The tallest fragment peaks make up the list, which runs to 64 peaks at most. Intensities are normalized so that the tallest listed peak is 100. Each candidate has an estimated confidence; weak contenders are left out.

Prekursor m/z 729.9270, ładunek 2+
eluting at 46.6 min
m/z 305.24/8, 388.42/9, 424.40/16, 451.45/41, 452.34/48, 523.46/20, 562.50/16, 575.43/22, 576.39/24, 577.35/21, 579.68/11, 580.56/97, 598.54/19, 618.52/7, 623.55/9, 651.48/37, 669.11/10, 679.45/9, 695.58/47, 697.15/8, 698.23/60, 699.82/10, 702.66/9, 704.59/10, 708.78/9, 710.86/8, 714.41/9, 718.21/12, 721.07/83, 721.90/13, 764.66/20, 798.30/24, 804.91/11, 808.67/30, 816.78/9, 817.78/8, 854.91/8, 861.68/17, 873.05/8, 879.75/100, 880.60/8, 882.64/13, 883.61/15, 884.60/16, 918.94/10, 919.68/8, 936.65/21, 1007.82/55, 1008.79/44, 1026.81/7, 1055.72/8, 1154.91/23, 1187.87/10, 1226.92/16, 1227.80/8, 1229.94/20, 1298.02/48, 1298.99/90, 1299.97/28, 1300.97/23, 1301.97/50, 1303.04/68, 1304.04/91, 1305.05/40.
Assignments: {"y1": 451.45, "y2": 580.56, "y3": 695.58, "y4": 808.67, "y5": 936.65, "y6": 1007.82, "b1": 452.34, "b2": 523.46, "b3": 651.48, "b4": 764.66, "b5": 879.75, "y2-H2O": 562.50, "y5-NH3": 919.68, "b5-H2O": 861.68, "a1": 424.40, "a3": 623.55, "precursor-H2O++": 721.07, "b5 13C": 880.60}
Top candidate: [TMTpro]-FAQIDEK[TMTpro] - 0.99
Matched intensity: 41% | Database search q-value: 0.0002 | Protein match: Inner centromere protein (INCENP, Q9NQS7) | Location: 603-609 | Taxon: Homo sapiens | Order not fixed by the main ion series: none

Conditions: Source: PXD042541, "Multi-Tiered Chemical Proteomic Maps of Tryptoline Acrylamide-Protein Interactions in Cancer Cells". Organism: Homo sapiens. Sample details: strain: Ramos; material: cells. Cleaved with trypsin. Precursors were fragmented using CID. MS2 resolution: low (0.5 m/z tolerance).